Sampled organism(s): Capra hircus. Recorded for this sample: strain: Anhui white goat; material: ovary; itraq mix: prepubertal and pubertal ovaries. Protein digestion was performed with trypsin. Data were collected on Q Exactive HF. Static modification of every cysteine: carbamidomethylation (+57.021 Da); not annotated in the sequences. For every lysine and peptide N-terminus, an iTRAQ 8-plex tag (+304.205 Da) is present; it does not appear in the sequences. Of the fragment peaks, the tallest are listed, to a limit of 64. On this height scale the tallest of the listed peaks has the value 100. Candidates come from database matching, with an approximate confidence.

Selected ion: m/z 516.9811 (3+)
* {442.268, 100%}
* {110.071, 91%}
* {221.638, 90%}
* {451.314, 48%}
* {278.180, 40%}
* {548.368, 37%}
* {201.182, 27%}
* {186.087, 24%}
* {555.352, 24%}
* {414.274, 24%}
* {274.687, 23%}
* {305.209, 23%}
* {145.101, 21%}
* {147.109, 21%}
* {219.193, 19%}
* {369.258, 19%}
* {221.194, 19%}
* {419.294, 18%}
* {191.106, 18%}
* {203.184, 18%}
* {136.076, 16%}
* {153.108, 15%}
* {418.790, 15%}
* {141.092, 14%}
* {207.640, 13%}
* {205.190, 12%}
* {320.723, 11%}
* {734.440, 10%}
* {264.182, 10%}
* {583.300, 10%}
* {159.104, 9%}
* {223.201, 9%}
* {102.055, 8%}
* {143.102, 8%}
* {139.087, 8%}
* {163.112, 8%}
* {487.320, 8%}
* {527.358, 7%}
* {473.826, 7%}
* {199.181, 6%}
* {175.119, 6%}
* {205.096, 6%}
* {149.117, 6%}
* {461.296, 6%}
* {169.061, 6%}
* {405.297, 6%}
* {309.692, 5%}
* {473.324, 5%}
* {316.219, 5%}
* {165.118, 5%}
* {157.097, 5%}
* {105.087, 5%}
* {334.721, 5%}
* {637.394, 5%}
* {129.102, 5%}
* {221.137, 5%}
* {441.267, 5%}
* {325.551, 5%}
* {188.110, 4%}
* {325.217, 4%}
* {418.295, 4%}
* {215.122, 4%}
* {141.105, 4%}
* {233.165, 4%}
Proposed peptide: HLIFGEPK [almost certain]
PTMs: only the fixed ones | Theoretical neutral mass: 1547.9285 Da | Bond coverage: 5 of 7 | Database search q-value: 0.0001 | Precursor neutral mass: 1547.921 Da | Residues the ladder does not order: F4-E6
Fragment annotation:
* {442.268, 100%} "b1+"
* {110.071, 91%} "Imm-H"
* {221.638, 90%} "b1++"
* {451.314, 48%} "y1+"
* {278.180, 40%} "b2++"
* {548.368, 37%} "y2+"
* {201.182, 27%} "unknown"
* {186.087, 24%} "unknown"
* {555.352, 24%} "b2+"
* {414.274, 24%} "a1+"
* {274.687, 23%} "y2++"
* {305.209, 23%} "whole tag"
* {145.101, 21%} "unknown"
* {147.109, 21%} "unknown"
* {219.193, 19%} "unknown"
* {369.258, 19%} "unknown"
* {221.194, 19%} "unknown"
* {419.294, 18%} "unknown"
* {191.106, 18%} "unknown"
* {203.184, 18%} "unknown"
* {136.076, 16%} "unknown"
* {153.108, 15%} "unknown"
* {418.790, 15%} "unknown"
* {141.092, 14%} "unknown"
* {207.640, 13%} "unknown"
* {205.190, 12%} "unknown"
* {320.723, 11%} "unknown"
* {734.440, 10%} "unknown"
* {264.182, 10%} "unknown"
* {583.300, 10%} "unknown"
* {159.104, 9%} "unknown"
* {223.201, 9%} "unknown"
* {102.055, 8%} "Imm-E"
* {143.102, 8%} "unknown"
* {139.087, 8%} "unknown"
* {163.112, 8%} "unknown"
* {487.320, 8%} "unknown"
* {527.358, 7%} "a2+"
* {473.826, 7%} "unknown"
* {199.181, 6%} "unknown"
* {175.119, 6%} "unknown"
* {205.096, 6%} "int. FG"
* {149.117, 6%} "unknown"
* {461.296, 6%} "unknown"
* {169.061, 6%} "unknown"
* {405.297, 6%} "unknown"
* {309.692, 5%} "unknown"
* {473.324, 5%} "unknown"
* {316.219, 5%} "unknown"
* {165.118, 5%} "unknown"
* {157.097, 5%} "unknown"
* {105.087, 5%} "unknown"
* {334.721, 5%} "b3++"
* {637.394, 5%} "unknown"
* {129.102, 5%} "unknown"
* {221.137, 5%} "unknown"
* {441.267, 5%} "unknown"
* {325.551, 5%} "unknown"
* {188.110, 4%} "unknown"
* {325.217, 4%} "unknown"
* {418.295, 4%} "unknown"
* {215.122, 4%} "unknown"
* {141.105, 4%} "unknown"
* {233.165, 4%} "unknown"